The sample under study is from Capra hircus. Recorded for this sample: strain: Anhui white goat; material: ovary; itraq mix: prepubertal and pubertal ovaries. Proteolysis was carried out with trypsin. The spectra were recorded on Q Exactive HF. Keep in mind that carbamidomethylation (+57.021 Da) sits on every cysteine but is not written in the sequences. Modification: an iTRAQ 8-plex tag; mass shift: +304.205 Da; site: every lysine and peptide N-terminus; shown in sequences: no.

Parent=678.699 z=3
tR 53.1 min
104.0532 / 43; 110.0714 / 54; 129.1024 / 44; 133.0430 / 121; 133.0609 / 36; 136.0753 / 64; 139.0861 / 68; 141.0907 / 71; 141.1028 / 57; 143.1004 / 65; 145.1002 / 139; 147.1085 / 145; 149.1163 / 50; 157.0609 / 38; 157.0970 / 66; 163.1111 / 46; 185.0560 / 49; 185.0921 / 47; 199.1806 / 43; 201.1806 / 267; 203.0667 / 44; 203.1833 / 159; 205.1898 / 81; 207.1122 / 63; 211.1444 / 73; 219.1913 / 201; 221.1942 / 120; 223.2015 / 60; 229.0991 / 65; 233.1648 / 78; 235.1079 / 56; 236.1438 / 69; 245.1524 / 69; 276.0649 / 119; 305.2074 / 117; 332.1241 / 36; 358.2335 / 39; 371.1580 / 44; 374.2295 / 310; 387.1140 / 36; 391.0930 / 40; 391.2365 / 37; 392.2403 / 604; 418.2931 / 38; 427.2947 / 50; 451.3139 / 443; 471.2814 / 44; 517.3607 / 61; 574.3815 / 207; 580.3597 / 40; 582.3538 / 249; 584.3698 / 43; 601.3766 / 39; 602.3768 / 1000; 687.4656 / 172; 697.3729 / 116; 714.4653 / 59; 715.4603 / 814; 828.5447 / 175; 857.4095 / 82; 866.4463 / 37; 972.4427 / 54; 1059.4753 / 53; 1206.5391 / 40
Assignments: 451.3139: y(1) | 582.3538: y(2) | 697.3729: y(3) | 857.4095: y(4) | 972.4427: y(5) | 1059.4753: y(6) | 1206.5391: y(7) | 392.2403: b(1) | 602.3768: b(3) | 715.4603: b(4) | 828.5447: b(5) | 471.2814: b(2)-18 | 584.3698: b(3)-18 | 574.3815: a(3) | 687.4656: a(4) | 185.0560: SD-18 internal | 203.0667: SD internal | 207.1122: FS-28 internal | 211.1444: PL internal | 235.1079: FS internal | 276.0649: DC internal | 104.0532: Imm-M | 133.0430: Imm-C(cam)
Peptide candidates:
1. SPLIIFSDCDMK, probability 99%
Formula: C76[13C]14H148N20[15N]2O26S2 | Source protein: 4-trimethylaminobutyraldehyde dehydrogenase (ALDH9A1, A0A8C2QRR7) | Residues: 285-296 | Taxon: Capra hircus | Observed mass: 2033.075 Da | Stretches of unproven order: P2-L3